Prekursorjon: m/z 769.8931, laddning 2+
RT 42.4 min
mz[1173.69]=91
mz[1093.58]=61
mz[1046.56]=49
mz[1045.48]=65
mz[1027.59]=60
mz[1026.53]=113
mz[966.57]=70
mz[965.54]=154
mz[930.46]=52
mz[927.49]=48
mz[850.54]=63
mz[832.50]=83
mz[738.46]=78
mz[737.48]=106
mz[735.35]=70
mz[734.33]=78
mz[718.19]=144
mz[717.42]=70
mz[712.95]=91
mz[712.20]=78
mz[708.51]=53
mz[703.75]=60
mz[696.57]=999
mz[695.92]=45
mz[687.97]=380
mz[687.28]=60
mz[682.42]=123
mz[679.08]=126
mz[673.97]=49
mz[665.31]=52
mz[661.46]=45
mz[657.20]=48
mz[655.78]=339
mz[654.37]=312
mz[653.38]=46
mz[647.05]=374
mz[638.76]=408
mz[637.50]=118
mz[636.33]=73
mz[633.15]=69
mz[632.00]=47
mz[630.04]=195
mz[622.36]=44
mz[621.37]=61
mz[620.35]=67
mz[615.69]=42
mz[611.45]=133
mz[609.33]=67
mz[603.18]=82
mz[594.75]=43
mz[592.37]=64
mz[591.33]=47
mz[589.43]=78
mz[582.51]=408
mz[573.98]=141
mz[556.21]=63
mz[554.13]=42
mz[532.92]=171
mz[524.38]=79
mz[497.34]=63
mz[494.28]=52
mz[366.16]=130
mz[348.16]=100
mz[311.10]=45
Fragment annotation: b3-H2O (348.16), b3 (366.16), b4 (494.28), y5-H2O (556.21), b5-H2O (591.33), b5-NH3 (592.37), b5 (609.33), b10 2+ (611.45), b11 2+ or y11-H2O 2+ (647.05), y11 2+ (655.78), b12 2+ (696.57), b6 (737.48), b7-H2O (832.50), b7 (850.54), y8 (930.46), b8 (965.54), b8 M+1 (966.57), y9 (1045.48), y9 M+1 (1046.56), b9 (1093.58), y10 (1173.69)
Plausible peptides:
* DIHKDKLDQQAVE, high
Modified residues: none
Molecular formula: C65H107N19O24
Share of listed intensity explained: 41%
Bonds covered: 10 of 12
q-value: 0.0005
Taxon: Schizosaccharomyces pombe
Residues the ladder does not order: D1-I2, A11-V12

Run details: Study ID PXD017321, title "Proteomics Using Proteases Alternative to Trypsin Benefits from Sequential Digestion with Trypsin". Organism(s): Schizosaccharomyces pombe OY26. Conditions of this sample: strain: oy26; material: whole cell lysate; extract: in-gel digest with AspN. Peptides were produced with Asp-N as the protease. Recorded with CID fragmentation (instrument: LTQ Orbitrap Elite). Fragment m/z values are accurate only to about 0.5.